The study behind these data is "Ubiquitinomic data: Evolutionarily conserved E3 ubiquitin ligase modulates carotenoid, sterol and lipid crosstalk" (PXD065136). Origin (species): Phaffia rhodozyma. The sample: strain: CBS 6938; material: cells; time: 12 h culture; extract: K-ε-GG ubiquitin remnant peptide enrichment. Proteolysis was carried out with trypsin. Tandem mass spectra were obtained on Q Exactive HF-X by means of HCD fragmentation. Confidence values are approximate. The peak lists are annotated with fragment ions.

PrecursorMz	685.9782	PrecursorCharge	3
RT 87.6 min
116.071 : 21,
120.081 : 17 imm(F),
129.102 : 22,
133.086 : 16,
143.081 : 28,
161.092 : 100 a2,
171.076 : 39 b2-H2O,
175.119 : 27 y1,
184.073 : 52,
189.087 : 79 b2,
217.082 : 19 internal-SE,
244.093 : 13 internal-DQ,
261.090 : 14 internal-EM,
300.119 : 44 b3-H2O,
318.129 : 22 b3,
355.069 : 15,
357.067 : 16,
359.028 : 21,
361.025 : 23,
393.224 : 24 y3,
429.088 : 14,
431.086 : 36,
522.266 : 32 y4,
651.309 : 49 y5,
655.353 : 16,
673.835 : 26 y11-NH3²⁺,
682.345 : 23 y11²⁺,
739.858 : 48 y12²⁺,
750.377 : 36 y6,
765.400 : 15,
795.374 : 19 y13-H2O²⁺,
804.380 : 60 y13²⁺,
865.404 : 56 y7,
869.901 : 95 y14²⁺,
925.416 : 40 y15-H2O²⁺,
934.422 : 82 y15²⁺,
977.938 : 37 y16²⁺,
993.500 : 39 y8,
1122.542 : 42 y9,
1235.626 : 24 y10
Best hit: TSEMEDQLEKDVEEFAR
Probability: 99%
Formula: C85H134N22O35S
Bond coverage: 15 of 16
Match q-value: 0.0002
Measured neutral mass: 2054.913 Da